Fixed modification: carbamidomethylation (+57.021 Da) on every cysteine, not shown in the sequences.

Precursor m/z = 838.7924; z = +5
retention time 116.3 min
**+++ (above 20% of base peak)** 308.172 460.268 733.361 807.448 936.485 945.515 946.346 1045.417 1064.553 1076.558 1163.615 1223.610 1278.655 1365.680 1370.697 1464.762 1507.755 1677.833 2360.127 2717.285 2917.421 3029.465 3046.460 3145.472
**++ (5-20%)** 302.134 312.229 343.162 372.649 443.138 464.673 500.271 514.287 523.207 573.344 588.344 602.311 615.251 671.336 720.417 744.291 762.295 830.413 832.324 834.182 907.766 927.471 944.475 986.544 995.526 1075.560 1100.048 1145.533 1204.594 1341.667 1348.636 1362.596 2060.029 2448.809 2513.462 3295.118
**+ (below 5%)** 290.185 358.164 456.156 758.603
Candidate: RDDNNESDVVESLDEIYHTGTFAQIHEMQDLGDKLR
Estimated probability: 0.90
Next best: none found
PTMs: none | Elemental formula: C176H273N51O66S | Share of listed intensity explained: 41% | From protein: Lon protease homolog, mitochondrial (Lonp1, Q924S5) | Measured neutral mass: 4188.926 Da | Order not fixed by the main ion series: R1-N5, S7-D8, S12-L13, D14-I16, Y17-H18, T19-I25, M28-L31, G32-R36
Fragment matches:
302.13  SDV internal
358.16  LDE internal
372.65  b6^2+
464.67  b8-H2O^2+
523.21  b9^2+
588.34  y5
615.25  b5
671.34  y11^2+
744.29  b6
927.47  y8-NH3
946.35  b8
1045.42  b9
1075.56  y9
1204.59  y10
1341.67  y11
2060.03  y18
2360.13  y20
2717.29  y23
2917.42  y25
3029.47  y26-NH3
3046.46  y26
3145.47  y27
Probably mixed in: VIVSDVQESFIWVR, 2+, precursor 838.95. Ions: b3 312.23, y3 460.27, b5 514.29, y5 720.42, y6 807.45, y8 1064.55, y9 1163.62, y10 1278.66, y11 1365.68

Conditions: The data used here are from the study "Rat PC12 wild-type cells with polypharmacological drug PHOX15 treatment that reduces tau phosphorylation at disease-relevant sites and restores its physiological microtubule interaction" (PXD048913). This one is from Rattus norvegicus. Proteolysis was carried out with trypsin. Which instrument? Q Exactive.